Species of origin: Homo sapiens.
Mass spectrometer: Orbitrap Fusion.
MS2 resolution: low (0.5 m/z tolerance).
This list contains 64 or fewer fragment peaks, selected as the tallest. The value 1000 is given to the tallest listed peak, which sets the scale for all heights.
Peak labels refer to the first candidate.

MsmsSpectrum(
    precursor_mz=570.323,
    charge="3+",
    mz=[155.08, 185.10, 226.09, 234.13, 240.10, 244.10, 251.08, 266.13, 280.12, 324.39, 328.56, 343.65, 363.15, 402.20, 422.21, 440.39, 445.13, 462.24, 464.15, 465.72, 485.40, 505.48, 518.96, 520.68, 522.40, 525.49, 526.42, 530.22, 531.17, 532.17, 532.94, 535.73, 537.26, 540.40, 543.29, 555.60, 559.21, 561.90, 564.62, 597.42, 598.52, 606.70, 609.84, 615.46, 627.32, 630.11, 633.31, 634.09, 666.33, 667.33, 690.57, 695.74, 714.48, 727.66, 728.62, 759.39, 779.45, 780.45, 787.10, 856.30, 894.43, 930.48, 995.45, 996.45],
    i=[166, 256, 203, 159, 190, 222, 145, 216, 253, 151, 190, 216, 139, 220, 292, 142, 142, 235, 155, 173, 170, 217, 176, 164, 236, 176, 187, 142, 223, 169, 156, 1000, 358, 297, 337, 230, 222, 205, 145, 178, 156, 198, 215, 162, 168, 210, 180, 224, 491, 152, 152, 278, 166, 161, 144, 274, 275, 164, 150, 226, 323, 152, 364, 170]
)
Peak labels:
mz,ion
185.10,y1
422.21,y3
537.26,y4
666.33,y5
779.45,y6
894.43,y7
995.45,y8
690.57,y12++
787.10,y14++
714.48,b7
930.48,b9
465.72,b9++
522.40,b10++
564.62,precursor-H2O+++
667.33,y5 M+1
780.45,y6 M+1
996.45,y8 M+1
Best candidate: K(+8.01)K(+8.01)GPSTVTDLEDTK(+8.01)R(+10.01)
Confidence: 99%
Alternatives: none in contention
Cleavages seen: 9 of 14
Organism: Homo sapiens
Neutral mass: 1707.947 Da
Order not shown by the fragments: K2-G3, P4-V7, T13-K14